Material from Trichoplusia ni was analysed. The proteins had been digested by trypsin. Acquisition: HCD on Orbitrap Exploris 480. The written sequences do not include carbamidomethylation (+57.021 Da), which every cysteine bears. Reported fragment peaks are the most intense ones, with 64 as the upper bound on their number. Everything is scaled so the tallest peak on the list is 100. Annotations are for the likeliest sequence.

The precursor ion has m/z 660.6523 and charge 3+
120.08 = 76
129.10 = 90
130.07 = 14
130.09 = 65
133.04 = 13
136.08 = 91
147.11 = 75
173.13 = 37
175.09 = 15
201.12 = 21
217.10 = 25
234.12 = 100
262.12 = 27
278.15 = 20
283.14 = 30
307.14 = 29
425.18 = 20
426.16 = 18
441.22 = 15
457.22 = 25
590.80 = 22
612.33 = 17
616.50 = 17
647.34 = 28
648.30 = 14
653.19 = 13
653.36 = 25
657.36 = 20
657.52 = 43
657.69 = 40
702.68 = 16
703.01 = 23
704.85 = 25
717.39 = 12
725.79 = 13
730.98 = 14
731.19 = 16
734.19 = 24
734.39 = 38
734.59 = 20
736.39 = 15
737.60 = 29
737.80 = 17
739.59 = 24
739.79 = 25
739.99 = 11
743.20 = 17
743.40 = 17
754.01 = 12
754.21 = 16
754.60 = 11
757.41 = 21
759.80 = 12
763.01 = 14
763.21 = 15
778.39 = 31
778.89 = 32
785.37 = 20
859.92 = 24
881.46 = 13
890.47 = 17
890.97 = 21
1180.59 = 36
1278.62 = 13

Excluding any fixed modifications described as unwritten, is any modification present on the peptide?
No modifications to list.

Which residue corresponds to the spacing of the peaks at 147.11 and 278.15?
Spacing 131.04 -> methionine (M), residue mass 131.04.

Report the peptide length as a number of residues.
16 residues in total.

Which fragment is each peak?
147.11 (y1 +K), 278.15 (y2 +M), 441.22 (y3 +Y), 881.46 (y7), 1180.59 (y10 +GQN), 590.80 (y10 2+), 647.34 (y11 2+ +I), 704.85 (y12 2+ +D), 778.39 (y13 2+ +F), 859.92 (y14 2+ +Y), 262.12 (b2 +NF), 425.18 (b3 +Y), 129.10 (y1-H2O), 130.09 (y1-NH3), 234.12 (a2), 426.16 (internal YFD), 120.08 (imm. F), 136.08 (imm. Y), 778.89 (y13 2+ isotope)

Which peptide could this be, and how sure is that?
#1 NFYFDIGQNNRGIYMK - 99%

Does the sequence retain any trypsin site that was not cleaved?
It contains 1, located after R11.

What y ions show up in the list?
y1, y2, y3, y7, y10, y11, y12, y13 and y14.

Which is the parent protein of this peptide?
Transcriptional activator protein Pur-beta isoform X1 (LOC113496196, A0A7E5VS67), residues 202 to 217.

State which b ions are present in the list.
b2 and b3.